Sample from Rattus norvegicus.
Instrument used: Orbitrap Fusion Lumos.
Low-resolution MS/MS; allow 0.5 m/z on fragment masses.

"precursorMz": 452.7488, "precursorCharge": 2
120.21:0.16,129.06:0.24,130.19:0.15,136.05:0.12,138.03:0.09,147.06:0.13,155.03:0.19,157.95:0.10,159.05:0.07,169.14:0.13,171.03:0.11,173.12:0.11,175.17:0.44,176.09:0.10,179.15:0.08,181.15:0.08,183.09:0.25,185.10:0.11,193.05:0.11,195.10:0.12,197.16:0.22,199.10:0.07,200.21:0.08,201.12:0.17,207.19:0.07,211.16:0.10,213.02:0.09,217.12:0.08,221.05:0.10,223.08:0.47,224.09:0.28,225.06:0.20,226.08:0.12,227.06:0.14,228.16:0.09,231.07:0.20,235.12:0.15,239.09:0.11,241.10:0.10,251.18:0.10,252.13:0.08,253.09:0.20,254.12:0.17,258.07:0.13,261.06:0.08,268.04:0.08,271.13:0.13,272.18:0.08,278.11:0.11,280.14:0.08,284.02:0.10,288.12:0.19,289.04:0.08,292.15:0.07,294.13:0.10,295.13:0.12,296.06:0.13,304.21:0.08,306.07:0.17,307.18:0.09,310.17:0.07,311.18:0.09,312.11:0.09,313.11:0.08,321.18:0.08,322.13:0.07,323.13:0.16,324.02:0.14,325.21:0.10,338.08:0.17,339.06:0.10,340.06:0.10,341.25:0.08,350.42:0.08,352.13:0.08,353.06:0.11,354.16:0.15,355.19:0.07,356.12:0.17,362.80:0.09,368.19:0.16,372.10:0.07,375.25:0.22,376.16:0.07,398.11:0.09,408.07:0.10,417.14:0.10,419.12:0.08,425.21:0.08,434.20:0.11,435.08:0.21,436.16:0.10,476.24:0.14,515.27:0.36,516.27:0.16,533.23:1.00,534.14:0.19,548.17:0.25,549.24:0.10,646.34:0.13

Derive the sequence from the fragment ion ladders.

Neutral mass 903.483 Da (precursor m/z 452.7488, 2+).

y series, C-terminal residue first, counted from water plus a proton (19.018):
y1 175.17: +156.15 = R
y2 288.12: +112.95 = L/I
y3 375.25: +87.13 = S
y4 476.24: +100.99 = T
y5 533.23: +56.99 = G
y6 646.34: +113.11 = L/I
The whole peptide (MH+) lies 258.15 above the last y ion, matching tentatively E + E

The steps fix [gap 258.15]LGTSLR, where a mass stands for residues that they leave open. L = Leu or Ile.

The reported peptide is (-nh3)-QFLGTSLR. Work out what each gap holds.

258.15 Da is (-nh3)-QF, whose residues add up to 258.100.
The whole peptide comes to 903.481 Da, against 903.483 measured.

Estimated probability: 99%
Peak labels: 175.17 y1 +R; 288.12 y2 +L; 375.25 y3 +S; 476.24 y4 +T; 533.23 y5 +G; 646.34 y6 +L; 372.10 b3 +(-nh3)-QFL; 241.10 b2-H2O; 354.16 b3-H2O; 231.07 a2; 376.16 y3+i; 534.14 y5+i